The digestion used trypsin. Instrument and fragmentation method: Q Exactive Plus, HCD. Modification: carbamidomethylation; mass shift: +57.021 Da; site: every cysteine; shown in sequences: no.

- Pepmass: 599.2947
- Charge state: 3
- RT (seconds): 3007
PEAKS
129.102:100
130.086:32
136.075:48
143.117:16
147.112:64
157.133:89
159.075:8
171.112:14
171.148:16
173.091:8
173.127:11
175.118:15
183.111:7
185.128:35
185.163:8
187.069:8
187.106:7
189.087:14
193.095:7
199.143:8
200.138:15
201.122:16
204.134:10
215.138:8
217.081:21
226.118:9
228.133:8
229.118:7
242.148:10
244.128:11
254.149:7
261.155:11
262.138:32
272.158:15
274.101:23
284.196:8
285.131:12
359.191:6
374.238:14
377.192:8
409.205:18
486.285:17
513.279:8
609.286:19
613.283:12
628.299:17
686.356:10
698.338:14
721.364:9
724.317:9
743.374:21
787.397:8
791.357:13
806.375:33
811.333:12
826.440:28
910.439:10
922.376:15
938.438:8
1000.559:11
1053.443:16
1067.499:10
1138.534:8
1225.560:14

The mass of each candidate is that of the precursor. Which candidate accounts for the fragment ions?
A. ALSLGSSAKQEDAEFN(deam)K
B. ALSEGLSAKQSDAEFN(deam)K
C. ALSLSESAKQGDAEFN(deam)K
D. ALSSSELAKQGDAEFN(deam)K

ALSEGLSAKQSDAEFN(deam)K (B). The matched b and y ions number 8 for A, 14 for B, 8 for C and 9 for D.

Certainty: 98%
Fragment annotation:
ion	m/z
y1-H2O	129.102
a2	157.133
y1	147.112
b2	185.128
y15++	806.375
y2	262.138
y1-NH3	130.086
internal-SEG	274.101
y5	609.286
y3	409.205
y8-NH3	922.376
b3	272.158
y11	1225.560
y13++	698.338
y11++	613.283
y7	811.333
y2-H2O	244.128
y9	1067.499
y6	724.317
y10	1138.534
b3-H2O	254.149